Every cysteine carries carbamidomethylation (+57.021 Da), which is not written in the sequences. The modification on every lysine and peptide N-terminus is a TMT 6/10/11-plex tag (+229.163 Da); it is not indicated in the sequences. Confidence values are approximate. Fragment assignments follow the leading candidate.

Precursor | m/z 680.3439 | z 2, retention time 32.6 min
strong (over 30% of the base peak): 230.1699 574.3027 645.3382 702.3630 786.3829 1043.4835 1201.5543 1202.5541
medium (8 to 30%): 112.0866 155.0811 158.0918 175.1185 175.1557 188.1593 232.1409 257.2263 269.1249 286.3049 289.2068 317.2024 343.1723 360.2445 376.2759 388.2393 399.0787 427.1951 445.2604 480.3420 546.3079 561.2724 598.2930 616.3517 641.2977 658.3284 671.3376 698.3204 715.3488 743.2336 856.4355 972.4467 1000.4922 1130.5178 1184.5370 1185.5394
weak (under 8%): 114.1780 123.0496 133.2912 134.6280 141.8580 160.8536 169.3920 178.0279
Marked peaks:
175.1185 y1 +R
232.1409 y2 +G
561.2724 y6
658.3284 y7 +P
715.3488 y8 +G
786.3829 y9 +A
972.4467 y11 +GE
1043.4835 y12 +A
317.2024 b1 +S
388.2393 b2 +A
445.2604 b3 +G
574.3027 b4 +E
645.3382 b5 +A
702.3630 b6 +G
856.4355 b8 +PG
1000.4922 b10 +GS
158.0918 y1-17
343.1723 y3-17
641.2977 y7-17
698.3204 y8-17
289.2068 a1
360.2445 a2
546.3079 a4
671.3376 p-18^2+
155.0811 int GP
269.1249 int GPGG
427.1951 int PGGSQ
112.0866 immonium R-17
230.1699 tag ion
Likeliest peptide: SAGEAGPGGSQGR
Conf.: very strong
Molecular formula: C51[13C]4H91N18[15N]O21 | Monoisotopic mass: 1358.6741 Da | Matched intensity: 66% | Source protein: Nucleolar MIF4G domain-containing protein 1 (NOM1, Q5C9Z4) | Organism: Homo sapiens | Neutral mass: 1358.673 Da | Residues the ladder does not order: G9-S10

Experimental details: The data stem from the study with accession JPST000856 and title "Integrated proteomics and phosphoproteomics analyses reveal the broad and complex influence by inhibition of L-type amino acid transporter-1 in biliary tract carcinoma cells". Sample: Homo sapiens. The protease used was trypsin. Mass spectrometer used: Q Exactive.